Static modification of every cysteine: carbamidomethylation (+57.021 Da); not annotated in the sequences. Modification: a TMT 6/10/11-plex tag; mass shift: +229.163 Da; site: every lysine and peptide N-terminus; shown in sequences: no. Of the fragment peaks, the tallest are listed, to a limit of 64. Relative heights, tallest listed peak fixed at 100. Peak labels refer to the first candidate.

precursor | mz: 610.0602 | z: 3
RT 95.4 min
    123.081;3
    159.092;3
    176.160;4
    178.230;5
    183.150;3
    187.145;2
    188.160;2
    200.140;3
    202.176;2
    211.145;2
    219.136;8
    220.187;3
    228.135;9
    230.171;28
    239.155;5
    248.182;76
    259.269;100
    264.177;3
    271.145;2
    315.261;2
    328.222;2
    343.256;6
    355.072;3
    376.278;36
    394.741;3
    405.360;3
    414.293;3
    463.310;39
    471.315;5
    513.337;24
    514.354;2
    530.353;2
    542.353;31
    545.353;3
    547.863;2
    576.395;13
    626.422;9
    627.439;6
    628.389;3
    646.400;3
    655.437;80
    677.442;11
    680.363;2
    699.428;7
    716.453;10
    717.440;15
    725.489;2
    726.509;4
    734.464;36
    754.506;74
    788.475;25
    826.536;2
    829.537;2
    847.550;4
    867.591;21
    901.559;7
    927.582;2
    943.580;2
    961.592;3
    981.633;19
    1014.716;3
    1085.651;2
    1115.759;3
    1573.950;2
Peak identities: 376.278 = y1 +K; 463.310 = y2 +S; 576.395 = y3 +L; 677.442 = y4 +T; 734.464 = y5 +G; 847.550 = y6 +I; 961.592 = y7 +N; 343.256 = b1 +I; 414.293 = b2 +A; 471.315 = b3 +G; 542.353 = b4 +A; 655.437 = b5 +L; 754.506 = b6 +V; 867.591 = b7 +L; 981.633 = b8 +N; 716.453 = y5-H2O; 717.440 = y5-NH3; 829.537 = y6-H2O; 943.580 = y7-H2O; 315.261 = a1; 514.354 = a4; 627.439 = a5; 726.509 = a6; 200.140 = int. LN-CO; 228.135 = int. LN; 230.171 = intact tag
Possible sequences:
  IAGALVLNIGTLSK | firm
Formula: C78[13C]8H152N18[15N]2O22; Calculated mass: 1827.1599 Da; Mass error: -0.6 ppm; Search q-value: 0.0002; Source protein: Hydroxyethylthiazole kinase (thiM, P39593); Taxon: Bacillus subtilis; Measured neutral mass: 1827.159 Da; Residues the ladder does not order: none

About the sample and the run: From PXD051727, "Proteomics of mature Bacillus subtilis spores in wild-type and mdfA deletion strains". Taxon: Bacillus subtilis PY79. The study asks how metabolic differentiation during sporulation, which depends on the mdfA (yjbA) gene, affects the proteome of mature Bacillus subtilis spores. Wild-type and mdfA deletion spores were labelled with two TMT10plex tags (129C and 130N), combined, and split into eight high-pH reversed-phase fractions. Sample conditions: strain: PY79; material: mature spores; extract: high pH reversed-phase peptide fraction; fraction: 8. The protein sample was treated with trypsin for digestion. Spectrometer: Orbitrap Fusion.